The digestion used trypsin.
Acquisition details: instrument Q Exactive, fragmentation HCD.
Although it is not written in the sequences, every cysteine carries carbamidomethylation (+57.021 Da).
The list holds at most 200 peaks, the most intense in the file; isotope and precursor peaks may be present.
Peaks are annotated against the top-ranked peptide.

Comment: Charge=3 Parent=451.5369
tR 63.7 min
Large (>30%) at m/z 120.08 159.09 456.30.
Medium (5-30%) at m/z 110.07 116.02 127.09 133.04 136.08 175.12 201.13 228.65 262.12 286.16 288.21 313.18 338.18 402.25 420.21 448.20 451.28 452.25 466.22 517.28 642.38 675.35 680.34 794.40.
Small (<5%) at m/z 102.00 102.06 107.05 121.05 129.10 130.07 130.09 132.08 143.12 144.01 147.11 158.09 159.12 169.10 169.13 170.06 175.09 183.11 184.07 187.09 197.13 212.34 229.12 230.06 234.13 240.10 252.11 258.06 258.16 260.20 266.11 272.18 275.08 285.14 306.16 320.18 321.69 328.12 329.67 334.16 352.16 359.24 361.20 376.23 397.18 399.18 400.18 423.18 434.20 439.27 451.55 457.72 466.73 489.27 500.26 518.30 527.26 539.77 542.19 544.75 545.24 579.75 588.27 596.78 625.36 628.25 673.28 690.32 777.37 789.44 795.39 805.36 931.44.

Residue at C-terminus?
It is arginine (R).

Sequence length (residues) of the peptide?
10 amino acid residues.

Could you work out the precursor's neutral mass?
Applying (m/z − 1.00728) × 3 yields 1351.589 Da.

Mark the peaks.
y(1) 175.12 | y(2) 288.21 | y(3) 402.25 | y(4) 517.28 | y(5) 680.34 | y(6) 794.40 | y(7) 931.44 | y(7)++ 466.22 | y(8)++ 539.77 | y(9)++ 596.78 | b(2) 275.08 | y(1)-NH3 158.09 | y(4)-NH3 500.26 | y(7)-NH3++ 457.72 | y(9)-NH3++ 588.27 | b(2)-NH3 258.06 | b(4)-NH3 542.19 | b(5)-H2O++ 328.12 | a(1) 133.04 | NFH internal 399.18 | immonium H 110.07 | immonium F 120.08 | immonium Y 136.08 | NFH internal isotope 400.18 | y(7)++ isotope 466.73

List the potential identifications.
CNFHNYDNLR
Confidence in the match: 99%
Next best: none